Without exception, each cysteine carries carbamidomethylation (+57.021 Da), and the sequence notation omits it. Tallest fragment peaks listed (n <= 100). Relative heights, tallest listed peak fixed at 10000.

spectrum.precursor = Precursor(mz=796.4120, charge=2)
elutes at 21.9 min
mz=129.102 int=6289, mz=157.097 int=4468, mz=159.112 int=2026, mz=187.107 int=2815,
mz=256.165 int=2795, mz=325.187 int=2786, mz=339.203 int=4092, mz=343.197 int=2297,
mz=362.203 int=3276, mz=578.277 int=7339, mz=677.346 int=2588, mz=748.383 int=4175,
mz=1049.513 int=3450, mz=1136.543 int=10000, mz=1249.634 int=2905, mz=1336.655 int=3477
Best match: GVVSLSSDVAVTDSQK, probability 75%; alternatively GVVSLSSDVAVSESQK, probability 25%
Identified fragments (first sequence):
| m/z | ion |
|---|---|
| 362.20 | y3 +SQK |
| 578.28 | y5 +TD |
| 677.35 | y6 +V |
| 748.38 | y7 +A |
| 1049.51 | y10 +SDV |
| 1136.54 | y11 +S |
| 1249.63 | y12 +L |
| 1336.66 | y13 +S |
| 157.10 | b2 +GV |
| 256.17 | b3 +V |
| 343.20 | b4 +S |
| 325.19 | b4-H2O |
| 129.10 | a2 |
| 159.11 | int(VS-CO) |
| 187.11 | int(VS) |

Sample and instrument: The sample: material: biological traces on historical clothing; extract: SDS-PAGE single band, trypsin digest. Proteins were subjected to digestion with trypsin. These spectra were measured on Orbitrap Astral.